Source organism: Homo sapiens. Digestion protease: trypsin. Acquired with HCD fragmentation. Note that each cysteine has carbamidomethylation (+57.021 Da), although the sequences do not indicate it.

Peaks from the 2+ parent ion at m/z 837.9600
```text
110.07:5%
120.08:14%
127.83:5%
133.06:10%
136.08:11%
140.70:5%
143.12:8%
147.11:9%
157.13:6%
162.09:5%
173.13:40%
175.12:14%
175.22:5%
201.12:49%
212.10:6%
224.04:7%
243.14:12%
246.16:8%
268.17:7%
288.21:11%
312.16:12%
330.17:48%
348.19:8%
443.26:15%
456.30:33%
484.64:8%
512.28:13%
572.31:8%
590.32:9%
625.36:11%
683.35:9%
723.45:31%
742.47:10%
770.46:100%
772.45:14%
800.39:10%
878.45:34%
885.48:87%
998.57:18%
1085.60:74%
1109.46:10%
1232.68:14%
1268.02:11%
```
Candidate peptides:
#1 SLELFSIDPQSGLIR (99%)
Chemical formula: C75H123N19O24 | Theoretical neutral mass: 1673.8988 Da | Precursor mass error: +3.9 ppm | Explained intensity: 65% | Bond coverage: 9 of 14 | Source protein: Cadherin EGF LAG seven-pass G-type receptor 3 (CELSR3, Q9NYQ7) | Location: 372-386 | Measured neutral mass: 1673.905 Da | Residues the ladder does not order: S1-L2, P9-L13
Peak labels:
* 175.12 = y1
* 288.21 = y2
* 770.46 = y7
* 885.48 = y8
* 998.57 = y9
* 1085.60 = y10
* 1232.68 = y11
* 201.12 = b2
* 330.17 = b3
* 443.26 = b4
* 590.32 = b5
* 312.16 = b3-H2O
* 572.31 = b5-H2O
* 173.13 = a2
* 243.14 = int LE
* 348.19 = int LFS
* 120.08 = imm F